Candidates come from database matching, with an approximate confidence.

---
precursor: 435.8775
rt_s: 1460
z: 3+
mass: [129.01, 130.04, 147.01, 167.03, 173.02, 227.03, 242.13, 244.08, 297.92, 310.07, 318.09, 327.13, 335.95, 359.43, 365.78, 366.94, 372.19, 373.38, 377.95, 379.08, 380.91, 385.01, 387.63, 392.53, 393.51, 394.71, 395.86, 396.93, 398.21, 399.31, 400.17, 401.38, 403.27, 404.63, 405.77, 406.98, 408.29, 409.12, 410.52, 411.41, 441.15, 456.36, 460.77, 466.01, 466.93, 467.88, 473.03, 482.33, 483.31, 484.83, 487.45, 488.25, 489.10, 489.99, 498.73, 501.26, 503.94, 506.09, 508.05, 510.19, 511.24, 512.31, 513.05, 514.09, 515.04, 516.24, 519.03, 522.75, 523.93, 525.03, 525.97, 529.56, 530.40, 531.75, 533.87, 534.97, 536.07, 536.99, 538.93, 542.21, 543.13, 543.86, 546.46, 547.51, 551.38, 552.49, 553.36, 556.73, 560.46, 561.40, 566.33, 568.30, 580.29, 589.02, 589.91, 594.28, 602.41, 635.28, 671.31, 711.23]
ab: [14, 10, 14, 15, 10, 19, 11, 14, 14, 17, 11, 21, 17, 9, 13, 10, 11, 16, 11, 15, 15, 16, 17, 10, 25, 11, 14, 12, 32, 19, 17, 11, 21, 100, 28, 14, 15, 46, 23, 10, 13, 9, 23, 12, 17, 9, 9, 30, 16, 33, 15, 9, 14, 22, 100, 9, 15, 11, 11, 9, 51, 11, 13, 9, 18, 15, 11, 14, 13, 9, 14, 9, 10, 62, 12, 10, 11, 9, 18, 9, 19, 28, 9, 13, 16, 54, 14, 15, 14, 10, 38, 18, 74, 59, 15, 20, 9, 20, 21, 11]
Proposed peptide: SRPGLC[Carbamidomethyl]H[Carbamidomethyl]MYK
Chance of being right: 70%
Neutral mass: 1304.611 Da
Interpreted peaks:
  147.01 y1
  244.08 b2
  310.07 y2
  398.21 b4 or y5++
  441.15 y3
  498.73 b8++
  511.24 b5
  512.31 b5 isotope
  531.75 y8++
  580.29 b9++
  635.28 y4
  671.31 b6

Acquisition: Species listed for the study: Mus musculus and Rattus norvegicus. Sample conditions: material: brain membrane fraction; treatment: affinity purification with anti-GBRG2; method: Orbitrap Elite, CID top10. Enzyme used for proteolysis: trypsin. How were the ions fragmented? By CID. Low-resolution MS/MS; allow 0.5 m/z on fragment masses.